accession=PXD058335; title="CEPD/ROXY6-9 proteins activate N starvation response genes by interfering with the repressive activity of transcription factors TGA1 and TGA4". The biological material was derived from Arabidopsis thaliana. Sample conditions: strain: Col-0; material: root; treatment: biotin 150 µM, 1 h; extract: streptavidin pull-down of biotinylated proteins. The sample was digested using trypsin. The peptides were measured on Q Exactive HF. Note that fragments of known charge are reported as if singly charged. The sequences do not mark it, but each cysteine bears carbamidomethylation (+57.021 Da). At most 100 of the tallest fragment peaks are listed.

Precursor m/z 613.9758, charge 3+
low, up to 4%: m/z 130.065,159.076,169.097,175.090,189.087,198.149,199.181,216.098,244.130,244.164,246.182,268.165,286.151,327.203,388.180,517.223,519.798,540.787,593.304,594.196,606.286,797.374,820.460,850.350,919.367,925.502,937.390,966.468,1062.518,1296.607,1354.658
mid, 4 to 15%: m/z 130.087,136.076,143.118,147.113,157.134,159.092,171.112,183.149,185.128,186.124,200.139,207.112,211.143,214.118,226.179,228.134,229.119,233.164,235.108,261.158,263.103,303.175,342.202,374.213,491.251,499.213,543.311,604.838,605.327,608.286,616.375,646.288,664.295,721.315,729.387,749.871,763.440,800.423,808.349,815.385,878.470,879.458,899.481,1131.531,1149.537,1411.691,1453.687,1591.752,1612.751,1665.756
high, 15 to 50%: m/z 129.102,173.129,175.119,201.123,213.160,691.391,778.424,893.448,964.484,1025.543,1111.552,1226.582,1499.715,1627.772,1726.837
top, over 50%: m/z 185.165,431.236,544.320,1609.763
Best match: IVQ(+0.98)SGKDFADSFLGAQR [very strong, 99%]
Mods: deamidation on Q3; Calculated mass: 1838.9163 Da; Explained intensity: 61%; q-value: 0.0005
Peak identities:
175.119 y1 +R
303.175 y2 +Q
374.213 y3 +A
431.236 y4 +G
544.320 y5 +L
691.391 y6 +F
778.424 y7 +S
893.448 y8 +D
964.484 y9 +A
1111.552 y10 +F
1226.582 y11 +D
1354.658 y12 +K
1411.691 y13 +G
749.871 y14++ +S
1627.772 y15 +Q(+0.98)
1726.837 y16 +V
213.160 b2 +IV
342.202 b3 +Q(+0.98)
729.387 b7
1062.518 b10 +FAD
1149.537 b11 +S
1296.607 b12 +F
286.151 y2-NH3
1609.763 y15-H2O
1131.531 b11-H2O
185.165 a2
143.118 internal LG-CO
171.112 internal LG
186.124 internal GK
201.123 internal VQ(+0.98)-CO
207.112 internal SF-CO
229.119 internal VQ(+0.98)
233.164 internal FL-CO
235.108 internal SF
244.130 internal KD
261.158 internal FL
263.103 internal DF
388.180 internal SGKD